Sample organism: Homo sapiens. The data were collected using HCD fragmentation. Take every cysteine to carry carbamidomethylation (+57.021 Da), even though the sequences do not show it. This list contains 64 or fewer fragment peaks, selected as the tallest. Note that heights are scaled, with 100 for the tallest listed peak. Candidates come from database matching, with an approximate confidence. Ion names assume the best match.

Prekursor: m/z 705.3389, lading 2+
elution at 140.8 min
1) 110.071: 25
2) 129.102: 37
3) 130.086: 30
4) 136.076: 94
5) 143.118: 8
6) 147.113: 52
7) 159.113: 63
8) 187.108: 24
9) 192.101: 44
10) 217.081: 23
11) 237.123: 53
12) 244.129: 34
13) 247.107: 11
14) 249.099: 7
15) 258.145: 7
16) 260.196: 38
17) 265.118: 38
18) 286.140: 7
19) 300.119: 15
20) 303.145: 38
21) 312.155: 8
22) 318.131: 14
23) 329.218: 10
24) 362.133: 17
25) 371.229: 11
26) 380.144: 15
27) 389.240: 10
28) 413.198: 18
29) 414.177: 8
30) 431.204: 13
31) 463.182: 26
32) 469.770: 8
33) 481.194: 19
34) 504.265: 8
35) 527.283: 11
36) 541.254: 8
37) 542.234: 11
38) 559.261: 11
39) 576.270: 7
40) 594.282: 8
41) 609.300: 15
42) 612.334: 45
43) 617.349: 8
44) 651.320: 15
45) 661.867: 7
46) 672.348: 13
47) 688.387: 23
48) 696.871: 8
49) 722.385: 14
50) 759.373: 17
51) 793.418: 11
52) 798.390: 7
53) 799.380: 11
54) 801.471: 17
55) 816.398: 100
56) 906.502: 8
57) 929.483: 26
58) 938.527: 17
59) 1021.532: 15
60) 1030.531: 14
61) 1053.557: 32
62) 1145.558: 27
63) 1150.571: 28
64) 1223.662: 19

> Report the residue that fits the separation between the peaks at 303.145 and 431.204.
Peak-to-peak difference 128.059; matches glutamine (Q), residue mass 128.059.

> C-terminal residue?
F, phenylalanine.

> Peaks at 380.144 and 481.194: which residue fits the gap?
That is a gap of 101.050, so it matches threonine (T) (residue mass 101.048).

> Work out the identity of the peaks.
  303.145 y2
  431.204 y3
  559.261 y4
  672.348 y5
  759.373 y6
  816.398 y7
  929.483 y8
  1030.531 y9
  1145.558 y10
  265.118 b2
  380.144 b3
  481.194 b4
  594.282 b5
  414.177 y3-17
  541.254 y4-18
  542.234 y4-17
  798.390 y7-18
  799.380 y7-17
  247.107 b2-18
  362.133 b3-18
  463.182 b4-18
  576.270 b5-18
  237.123 a2
  217.081 TD internal
  258.145 LGS internal
  300.119 TDT-18 internal
  318.131 TDT internal
  371.229 LGSI internal
  110.071 imm H
  136.076 imm Y

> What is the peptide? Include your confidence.
- YTDTLGSIQQHF [0.99]

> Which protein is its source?
Proto-oncogene vav (VAV1, P15498), residues 209 to 220.

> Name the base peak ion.
The ion at m/z 816.398 is y7, corresponding to the last 7 residues (GSIQQHF), charge 1+.